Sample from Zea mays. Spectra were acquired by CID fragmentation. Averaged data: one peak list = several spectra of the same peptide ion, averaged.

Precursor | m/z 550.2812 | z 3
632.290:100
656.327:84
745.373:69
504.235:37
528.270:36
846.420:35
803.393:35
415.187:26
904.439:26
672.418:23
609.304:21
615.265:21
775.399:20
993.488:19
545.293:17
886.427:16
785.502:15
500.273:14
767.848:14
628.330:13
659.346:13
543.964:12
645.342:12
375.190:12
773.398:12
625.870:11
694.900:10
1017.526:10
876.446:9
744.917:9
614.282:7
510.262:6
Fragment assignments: 375.190 (y3); 415.187 (b3); 500.273 (a4); 504.235 (y4); 510.262 (b4-H2O); 528.270 (b4); 609.304 (y10-NH3^2); 614.282 (y5-H2O); 615.265 (y5-NH3); 628.330 (a5); 632.290 (y5); 656.327 (b5); 745.373 (y6); 775.399 (a6); 803.393 (b6); 846.420 (y7); 876.446 (a7); 886.427 (b7-H2O); 904.439 (b7); 993.488 (y8); 1017.526 (b8)
Suggested sequence: REELQFTLQEAER, 0.99
Mods: none | Theoretical neutral mass: 1647.8216 Da | Share of listed intensity explained: 80% | Bond coverage: 8 of 12